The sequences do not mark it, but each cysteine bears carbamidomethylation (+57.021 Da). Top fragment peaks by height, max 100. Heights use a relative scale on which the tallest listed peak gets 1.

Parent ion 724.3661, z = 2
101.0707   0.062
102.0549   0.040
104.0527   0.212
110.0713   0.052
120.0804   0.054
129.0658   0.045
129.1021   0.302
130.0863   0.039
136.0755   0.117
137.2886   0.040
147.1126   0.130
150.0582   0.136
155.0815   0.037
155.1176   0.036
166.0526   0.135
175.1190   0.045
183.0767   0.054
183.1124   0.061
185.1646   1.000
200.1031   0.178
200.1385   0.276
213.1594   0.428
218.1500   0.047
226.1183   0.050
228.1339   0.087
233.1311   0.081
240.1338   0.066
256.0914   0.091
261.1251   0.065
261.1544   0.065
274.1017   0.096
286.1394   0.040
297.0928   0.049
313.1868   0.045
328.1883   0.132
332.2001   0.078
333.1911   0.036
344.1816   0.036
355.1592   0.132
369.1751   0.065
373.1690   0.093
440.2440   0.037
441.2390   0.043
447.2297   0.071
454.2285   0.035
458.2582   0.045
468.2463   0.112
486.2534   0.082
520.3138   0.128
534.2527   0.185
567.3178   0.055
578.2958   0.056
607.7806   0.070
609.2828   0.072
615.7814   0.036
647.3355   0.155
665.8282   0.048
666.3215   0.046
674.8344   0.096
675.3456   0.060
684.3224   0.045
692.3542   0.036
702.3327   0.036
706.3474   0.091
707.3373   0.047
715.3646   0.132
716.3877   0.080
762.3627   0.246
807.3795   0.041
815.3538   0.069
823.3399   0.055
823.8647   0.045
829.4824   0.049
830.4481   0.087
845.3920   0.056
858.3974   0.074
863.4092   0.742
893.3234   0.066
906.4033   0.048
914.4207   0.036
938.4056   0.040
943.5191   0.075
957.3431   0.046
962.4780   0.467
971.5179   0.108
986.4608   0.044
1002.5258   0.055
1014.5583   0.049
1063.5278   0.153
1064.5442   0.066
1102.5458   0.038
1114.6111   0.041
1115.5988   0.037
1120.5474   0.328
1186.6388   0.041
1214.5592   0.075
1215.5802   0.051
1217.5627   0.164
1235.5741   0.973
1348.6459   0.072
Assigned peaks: 129.1021 -> y1-H2O | 130.0863 -> y1-NH3 | 147.1126 -> y1 | 185.1646 -> a2 | 213.1594 -> b2 | 256.0914 -> int(DGT-H2O) | 261.1544 -> y2 | 274.1017 -> int(DGT) | 286.1394 -> int(LDG) | 328.1883 -> b3 | 373.1690 -> y7-NH3(2+) | 458.2582 -> a5 | 468.2463 -> b5-H2O | 486.2534 -> b5 | 534.2527 -> y5 | 567.3178 -> b6-H2O | 609.2828 -> y12-H2O(2+) | 647.3355 -> y6 | 665.8282 -> y13-H2O(2+) | 666.3215 -> y13-NH3(2+) | 674.8344 -> y13(2+) | 715.3646 -> prec-H2O(2+) | 762.3627 -> y7 | 845.3920 -> y8-H2O | 863.4092 -> y8 | 962.4780 -> y9 | 1063.5278 -> y10 | 1102.5458 -> y11-H2O | 1120.5474 -> y11 | 1217.5627 -> y12-H2O | 1235.5741 -> y12 | 1348.6459 -> y13
First choice: VLDGTVTDLSDANK, 0.99
Modified residues: none
Share of listed intensity explained: 59%
Cleavages seen: 11 of 13
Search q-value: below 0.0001
Precursor neutral mass: 1446.718 Da

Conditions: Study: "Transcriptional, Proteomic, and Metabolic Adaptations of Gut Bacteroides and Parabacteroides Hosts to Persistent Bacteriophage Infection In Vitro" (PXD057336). The protease here was trypsin. For these measurements the instrument was Orbitrap Exploris 480 and fragmentation was done by HCD.